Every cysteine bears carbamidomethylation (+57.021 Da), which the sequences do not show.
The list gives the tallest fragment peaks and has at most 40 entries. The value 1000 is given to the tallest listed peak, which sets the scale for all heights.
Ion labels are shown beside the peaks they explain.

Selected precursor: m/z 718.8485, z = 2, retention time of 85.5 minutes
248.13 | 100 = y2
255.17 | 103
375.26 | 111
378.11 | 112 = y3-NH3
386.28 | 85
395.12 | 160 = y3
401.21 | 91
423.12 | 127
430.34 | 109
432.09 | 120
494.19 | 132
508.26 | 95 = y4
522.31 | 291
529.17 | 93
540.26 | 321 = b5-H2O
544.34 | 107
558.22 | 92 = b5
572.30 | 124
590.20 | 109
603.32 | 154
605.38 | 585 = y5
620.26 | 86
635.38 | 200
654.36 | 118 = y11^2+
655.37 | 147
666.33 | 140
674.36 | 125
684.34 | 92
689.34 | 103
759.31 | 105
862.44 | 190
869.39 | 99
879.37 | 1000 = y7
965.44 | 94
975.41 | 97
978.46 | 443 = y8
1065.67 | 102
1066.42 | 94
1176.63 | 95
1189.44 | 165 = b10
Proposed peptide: ELESVCNPIM[+15.9949]TK 99%
Monoisotopic mass: 1435.6687 Da; Bond coverage: 7 of 11; Precursor neutral mass: 1435.682 Da; Residues whose order the peaks leave open: L2-S4, C6-N7, T11-K12

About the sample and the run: This sample is of Leishmania donovani origin. Sample details: strain: HU3; material: promastigote cells; time: mid-logarithmic growth phase; medium: RPMI with 10% fetal bovine serum and hemin. The peptides result from digestion with trypsin. MS used: LTQ Orbitrap Velos. Fragments were measured at unit resolution, so match them within 0.5 m/z.